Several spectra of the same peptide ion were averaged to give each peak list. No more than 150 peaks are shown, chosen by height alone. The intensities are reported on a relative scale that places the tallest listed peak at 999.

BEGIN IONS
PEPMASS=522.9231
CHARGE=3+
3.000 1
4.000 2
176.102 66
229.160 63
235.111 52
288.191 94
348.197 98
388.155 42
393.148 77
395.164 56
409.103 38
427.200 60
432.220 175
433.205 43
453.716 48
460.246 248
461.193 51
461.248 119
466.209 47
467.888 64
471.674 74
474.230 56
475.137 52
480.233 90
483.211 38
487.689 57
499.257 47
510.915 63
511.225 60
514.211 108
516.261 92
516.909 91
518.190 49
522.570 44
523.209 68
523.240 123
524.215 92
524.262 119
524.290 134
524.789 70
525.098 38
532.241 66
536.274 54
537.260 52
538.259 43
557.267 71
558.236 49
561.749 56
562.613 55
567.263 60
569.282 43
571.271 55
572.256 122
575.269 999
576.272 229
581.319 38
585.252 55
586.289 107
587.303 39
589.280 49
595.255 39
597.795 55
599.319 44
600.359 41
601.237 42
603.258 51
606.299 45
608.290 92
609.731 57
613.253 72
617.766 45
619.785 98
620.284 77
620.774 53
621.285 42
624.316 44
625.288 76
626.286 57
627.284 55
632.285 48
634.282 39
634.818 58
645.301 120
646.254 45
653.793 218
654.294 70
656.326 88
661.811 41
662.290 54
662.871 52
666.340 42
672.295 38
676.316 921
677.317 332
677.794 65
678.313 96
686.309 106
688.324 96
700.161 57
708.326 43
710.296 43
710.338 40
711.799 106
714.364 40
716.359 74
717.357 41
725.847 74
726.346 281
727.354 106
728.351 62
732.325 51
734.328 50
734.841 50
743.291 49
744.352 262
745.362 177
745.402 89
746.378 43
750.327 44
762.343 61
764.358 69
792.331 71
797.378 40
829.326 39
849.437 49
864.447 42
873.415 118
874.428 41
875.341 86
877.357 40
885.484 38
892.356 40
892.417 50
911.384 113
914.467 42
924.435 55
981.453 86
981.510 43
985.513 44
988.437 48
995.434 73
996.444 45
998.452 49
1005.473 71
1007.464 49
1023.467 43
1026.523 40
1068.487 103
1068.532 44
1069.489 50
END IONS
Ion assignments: y5 at 575.269 | y6 at 676.316 | y6 iso1 at 677.317 | b7-H2O at 726.346 | b7 at 744.352 | y4 at 460.246 | y5 iso1 at 576.272 | y12 2+ at 653.793 | b7 iso1 at 745.362 | y4 iso1 at 461.248 | b8-H2O at 873.415 | b5 at 586.289 | b7-H2O iso1 at 727.354 | y10 at 1068.487 | y6 iso2 at 678.313 | precursor-H2O 3+ at 516.909 | y9 at 981.453 | b6-H2O at 625.288 | a7 at 716.359 | y5-H2O at 557.267 | y12 2+ iso1 at 654.294 | b7-H2O iso2 at 728.351 | b6-H2O iso1 at 626.286 | y8 at 924.435 | y10 iso1 at 1069.489 | y5-NH3 at 558.236 | y8-H2O 2+ at 453.716 | b4 at 499.257 | b7 iso2 at 746.378 | b8-H2O iso1 at 874.428 | a7 iso1 at 717.357 | y13 2+ at 710.338 | b5 iso1 at 587.303
Best hit: FLTHSGTFTDGDLR
Confidence in the match: 0.99
Mods: none
Formula: C69H103N19O23
Monoisotopic mass: 1565.7474 Da
Explained intensity: 43%
Order taken from the database: T3-H4, G11-R14

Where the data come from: Sample species: Zea mays. Fragmentation mode: CID.